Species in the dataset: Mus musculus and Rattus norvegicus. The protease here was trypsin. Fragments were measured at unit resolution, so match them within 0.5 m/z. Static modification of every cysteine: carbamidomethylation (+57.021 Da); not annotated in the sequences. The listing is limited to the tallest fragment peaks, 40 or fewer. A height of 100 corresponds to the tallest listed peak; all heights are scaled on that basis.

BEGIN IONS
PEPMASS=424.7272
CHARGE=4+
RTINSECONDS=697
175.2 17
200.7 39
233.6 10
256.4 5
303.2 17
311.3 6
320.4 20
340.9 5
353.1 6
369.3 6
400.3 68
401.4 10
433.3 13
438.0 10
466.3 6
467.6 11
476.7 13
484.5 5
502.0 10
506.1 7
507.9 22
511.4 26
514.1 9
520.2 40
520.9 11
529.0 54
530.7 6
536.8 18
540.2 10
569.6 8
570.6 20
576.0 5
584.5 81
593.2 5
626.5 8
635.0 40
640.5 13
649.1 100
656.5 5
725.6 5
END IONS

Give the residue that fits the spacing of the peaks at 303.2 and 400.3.
The spacing comes out at 97.1. That corresponds to proline (P), residue mass 97.1.

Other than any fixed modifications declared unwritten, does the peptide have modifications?
No, nothing to report.

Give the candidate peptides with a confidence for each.
ASARPRPESSQEPKR
Chance of being right: 99%

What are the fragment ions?
175.2 = y1+ | 200.7 = y3++ | 303.2 = y2+ | 320.4 = b6++ | 400.3 = y3+ | 401.4 = y3+ isotope | 433.3 = b8++ | 438.0 = y11+++ | 466.3 = b5-NH3+ | 476.7 = b9++ | 511.4 = b10-H2O++ or y4-H2O+ | 520.2 = b10++ | 529.0 = y9++ or y4+ | 584.5 = b11++ | 649.1 = b12++

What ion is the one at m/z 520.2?
What appears at m/z 520.2 is b10++, namely the first 10 residues (ASARPRPESS), charge 2+.